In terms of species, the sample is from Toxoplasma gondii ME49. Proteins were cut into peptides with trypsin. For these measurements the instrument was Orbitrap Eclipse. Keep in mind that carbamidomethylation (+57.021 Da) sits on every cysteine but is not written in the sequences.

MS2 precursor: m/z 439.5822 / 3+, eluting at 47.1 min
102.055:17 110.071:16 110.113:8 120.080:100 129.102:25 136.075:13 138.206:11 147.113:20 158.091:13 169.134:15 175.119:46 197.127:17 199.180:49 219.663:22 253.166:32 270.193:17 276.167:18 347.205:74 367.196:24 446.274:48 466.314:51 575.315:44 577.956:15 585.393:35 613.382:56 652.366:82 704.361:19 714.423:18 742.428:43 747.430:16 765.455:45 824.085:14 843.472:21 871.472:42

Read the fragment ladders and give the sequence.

The precursor sits at m/z 439.5822 with charge 3+, so the neutral mass is 1315.725 Da.

y series, read from the C-terminus, beginning at water plus a proton (19.018):
y1 175.119: +156.101 = R
y2 276.167: +101.048 = T
y3 347.205: +71.038 = A
y4 446.274: +99.069 = V
y5 575.315: +129.041 = E
y6 704.361: +129.046 = E
Intact peptide (MH+) less the final y ion: 612.37 = a gap (residues unknown)

b ladder (N-terminus first), start = proton (1.007):
b2 270.193: +269.186 = tentatively L/I + R, order unknown
b4 466.314: +196.121 = tentatively P + V, order unknown
b5 613.382: +147.068 = F
b6 742.428: +129.046 = E
b7 871.472: +129.044 = E

Combined: <269.186><196.121>FEEVATR. These steps give only the mass of each gap.

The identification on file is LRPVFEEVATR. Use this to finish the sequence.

269.186 Da is LR, whose residues add up to 269.185.
196.121 Da is PV, whose residues add up to 196.121.
Peptide mass: 1315.725 Da (calculated).

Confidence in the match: 0.99
Annotated peaks:
  102.055 Imm-E
  120.080 Imm-F
  158.091 y1-NH3
  169.134 int PV-CO
  175.119 y1
  197.127 int PV
  253.166 b2-NH3
  270.193 b2
  276.167 y2
  347.205 y3
  446.274 y4
  466.314 b4
  575.315 y5
  613.382 b5
  704.361 y6
  742.428 b6
  843.472 a7
  871.472 b7